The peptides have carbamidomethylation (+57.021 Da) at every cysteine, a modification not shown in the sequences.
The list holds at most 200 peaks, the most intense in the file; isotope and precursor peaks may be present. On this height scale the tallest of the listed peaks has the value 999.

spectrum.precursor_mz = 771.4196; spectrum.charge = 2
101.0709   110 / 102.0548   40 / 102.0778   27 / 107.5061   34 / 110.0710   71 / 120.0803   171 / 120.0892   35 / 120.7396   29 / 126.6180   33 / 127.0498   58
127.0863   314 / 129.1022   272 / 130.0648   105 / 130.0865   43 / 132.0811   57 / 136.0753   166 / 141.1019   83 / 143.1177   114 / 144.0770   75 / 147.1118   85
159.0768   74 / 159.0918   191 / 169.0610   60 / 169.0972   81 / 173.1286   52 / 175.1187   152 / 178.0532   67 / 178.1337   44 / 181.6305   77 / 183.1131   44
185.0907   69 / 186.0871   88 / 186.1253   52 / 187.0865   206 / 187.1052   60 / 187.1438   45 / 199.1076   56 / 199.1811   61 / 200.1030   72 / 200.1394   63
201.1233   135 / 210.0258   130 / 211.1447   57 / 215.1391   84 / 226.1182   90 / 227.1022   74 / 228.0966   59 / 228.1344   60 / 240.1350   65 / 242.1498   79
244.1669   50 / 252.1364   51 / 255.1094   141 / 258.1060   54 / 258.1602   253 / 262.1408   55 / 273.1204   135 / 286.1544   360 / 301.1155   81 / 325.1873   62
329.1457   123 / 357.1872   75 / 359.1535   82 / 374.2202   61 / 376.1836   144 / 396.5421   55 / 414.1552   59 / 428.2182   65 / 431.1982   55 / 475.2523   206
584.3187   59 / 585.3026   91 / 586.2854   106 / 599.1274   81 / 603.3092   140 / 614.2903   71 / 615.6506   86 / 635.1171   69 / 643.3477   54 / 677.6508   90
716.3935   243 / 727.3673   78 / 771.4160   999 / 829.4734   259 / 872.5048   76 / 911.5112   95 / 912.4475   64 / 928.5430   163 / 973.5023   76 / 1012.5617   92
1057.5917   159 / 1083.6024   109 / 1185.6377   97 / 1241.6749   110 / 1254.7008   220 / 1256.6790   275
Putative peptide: VWAQEVLLQVNDK (confidence 99%)
Modified residues: none
Formula: C70H112N18O21
Theoretical neutral mass: 1540.8249 Da
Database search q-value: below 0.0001
Organism: Mus musculus
Measured neutral mass: 1540.825 Da
Residues whose order the peaks leave open: V1-W2
Identified fragments:
- y1+, 147.1118
- y2+, 262.1408
- y3+, 376.1836
- y4+, 475.2523
- y5+, 603.3092
- y6+, 716.3935
- y7+, 829.4734
- y8+, 928.5430
- y9+, 1057.5917
- y10+, 1185.6377
- y11+, 1256.6790
- b2+, 286.1544
- b3+, 357.1872
- b5+, 614.2903
- y1-H2O+, 129.1022
- y1-NH3+, 130.0865
- y3-NH3+, 359.1535
- y5-H2O+, 585.3026
- y5-NH3+, 586.2854
- y8-NH3+, 911.5112
- y10-H2O++, 584.3187
- a2+, 258.1602
- p++, 771.4160
- int(AQE), 329.1457
- Q immonium, 101.0709
- E immonium, 102.0548
- W immonium, 159.0918

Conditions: The sample was sourced from Mus musculus. Experimental condition: material: keratinocytes; genotype: Cre-inducible TurboID-MAP3K1 transgenic. The proteins had been digested by trypsin. Recorded with HCD fragmentation (instrument: Orbitrap Eclipse).